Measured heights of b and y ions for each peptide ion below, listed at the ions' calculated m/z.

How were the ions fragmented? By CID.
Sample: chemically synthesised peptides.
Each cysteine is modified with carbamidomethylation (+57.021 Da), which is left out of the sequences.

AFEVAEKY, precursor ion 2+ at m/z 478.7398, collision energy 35
182.08,39 (y1)
219.11,59 (b2)
310.18,21 (y2)
348.16,39 (b3)
369.69,4 (y6^2+)
388.20,26 (b7^2+)
439.22,25 (y3)
443.22,8 (y7^2+)
447.22,36 (b4)
510.26,72 (y4)
518.26,17 (b5)
609.32,68 (y5)
647.30,33 (b6)
738.37,100 (y6)
775.40,69 (b7)
885.44,2 (y7)

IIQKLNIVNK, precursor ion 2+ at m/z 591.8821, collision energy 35
227.18,25 (b2)
261.16,41 (y2)
355.23,27 (b3)
360.22,33 (y3)
461.81,14 (b8^2+)
473.31,16 (y4)
478.80,59 (y8^2+)
483.33,10 (b4)
518.83,4 (b9^2+)
535.34,73 (y9^2+)
596.41,4 (b5)
700.44,100 (y6)
710.46,12 (b6)
823.54,27 (b7)
828.53,86 (y7)
922.61,47 (b8)
956.59,75 (y8)
1036.65,16 (b9)
1069.67,2 (y9)

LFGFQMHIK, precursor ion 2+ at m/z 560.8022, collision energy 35
260.20,6 (y2)
261.16,16 (b2)
318.18,6 (b3)
328.68,2 (y5^2+)
397.26,6 (y3)
431.21,46 (b7^2+)
465.25,6 (b4)
487.75,4 (b8^2+)
504.26,56 (y8^2+)
528.30,20 (y4)
593.31,4 (b5)
656.35,16 (y5)
724.35,2 (b6)
803.42,8 (y6)
860.44,100 (y7)
861.41,54 (b7)
974.49,20 (b8)
1007.51,6 (y8)

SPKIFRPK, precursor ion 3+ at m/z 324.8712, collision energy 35
147.11,10 (y1)
157.10,20 (b3^2+)
185.09,28 (b2)
213.64,4 (b4^2+)
244.17,16 (y2)
274.17,10 (y4^2+)
287.17,6 (b5^2+)
313.19,52 (b3)
330.71,24 (y5^2+)
365.22,72 (b6^2+)
394.76,100 (y6^2+)
400.27,42 (y3)
413.75,36 (b7^2+)
426.27,10 (b4)
443.29,94 (y7^2+)
547.34,26 (y4)
660.42,18 (y5)

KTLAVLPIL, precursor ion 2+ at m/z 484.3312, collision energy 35
342.24,27 (y3)
343.23,9 (b3)
362.24,7 (b7^2+)
414.27,3 (b4)
418.78,9 (b8^2+)
455.32,95 (y4)
513.34,100 (b5)
554.39,1 (y5)
625.43,2 (y6)
626.42,30 (b6)
723.48,2 (b7)
836.56,30 (b8)

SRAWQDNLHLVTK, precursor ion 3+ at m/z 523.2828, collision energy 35
147.11,1 (y1)
230.66,12 (y4^2+)
244.14,8 (b2)
248.16,19 (y2)
251.13,11 (b4^2+)
299.19,22 (y5^2+)
315.18,9 (b3)
347.23,22 (y3)
355.73,18 (y6^2+)
372.67,4 (b6^2+)
412.75,40 (y7^2+)
429.70,11 (b7^2+)
460.31,43 (y4)
470.27,10 (y8^2+)
486.24,18 (b8^2+)
501.26,21 (b4)
554.77,67 (b9^2+)
597.37,100 (y5)
611.31,82 (b10^2+)
627.34,7 (y10^2+)
629.32,20 (b5)
660.84,82 (b11^2+)
662.85,11 (y11^2+)
710.46,22 (y6)
711.37,58 (b12^2+)
744.34,55 (b6)
824.50,11 (y7)
858.39,31 (b7)
939.53,10 (y8)
971.47,23 (b8)
1108.53,2 (b9)

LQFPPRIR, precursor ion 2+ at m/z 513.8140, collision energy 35
175.12,35 (y1)
242.15,62 (b2)
271.18,8 (y4^2+)
288.20,17 (y2)
319.71,58 (y5^2+)
370.22,12 (b6^2+)
389.22,29 (b3)
393.24,92 (y6^2+)
426.76,27 (b7^2+)
444.30,25 (y3)
457.27,46 (y7^2+)
486.27,100 (b4)
541.36,27 (y4)
583.32,8 (b5)
638.41,81 (y5)
739.42,17 (b6)
785.48,54 (y6)
852.51,44 (b7)
913.54,6 (y7)

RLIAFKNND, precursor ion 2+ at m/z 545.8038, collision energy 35
248.09,8 (y2)
270.19,28 (b2)
301.19,2 (b5^2+)
319.15,3 (y5^2+)
362.13,17 (y3)
365.24,8 (b6^2+)
383.28,30 (b3)
411.21,3 (y7^2+)
422.26,18 (b7^2+)
454.31,37 (b4)
467.75,3 (y8^2+)
479.29,50 (b8^2+)
490.23,27 (y4)
601.38,75 (b5)
637.29,13 (y5)
708.33,13 (y6)
729.48,100 (b6)
821.42,2 (y7)
843.52,25 (b7)
934.50,5 (y8)

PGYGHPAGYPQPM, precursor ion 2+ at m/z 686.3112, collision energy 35
247.11,32 (y2)
472.22,15 (y4)
499.23,2 (y9^2+)
512.23,19 (b5)
563.26,20 (b11^2+)
609.28,2 (b6)
611.79,15 (b12^2+)
635.29,4 (y5)
637.78,2 (y12^2+)
680.32,1 (b7)
737.34,4 (b8)
763.34,1 (y7)
860.40,21 (y8)
900.40,52 (b9)
997.45,5 (b10)
1054.48,1 (y10)
1125.51,100 (b11)

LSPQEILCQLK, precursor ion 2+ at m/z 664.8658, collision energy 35
548.29,5 (y4)
555.28,1 (b5)
564.81,100 (y9^2+)
608.32,3 (y10^2+)
774.45,2 (y6)
781.45,3 (b7)
903.50,2 (y7)
1128.61,2 (y9)
1182.62,2 (b10)

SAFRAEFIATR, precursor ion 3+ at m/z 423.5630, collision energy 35
159.08,7 (b2)
230.65,5 (y4^2+)
276.17,5 (y2)
304.18,8 (y5^2+)
331.67,7 (b6^2+)
347.20,36 (y3)
405.20,9 (b7^2+)
460.29,12 (y4)
461.74,12 (b8^2+)
462.25,6 (b4)
482.27,3 (y8^2+)
497.26,2 (b9^2+)
547.79,3 (b10^2+)
555.81,100 (y9^2+)
591.32,2 (y10^2+)
607.36,6 (y5)
662.33,6 (b6)
809.39,10 (b7)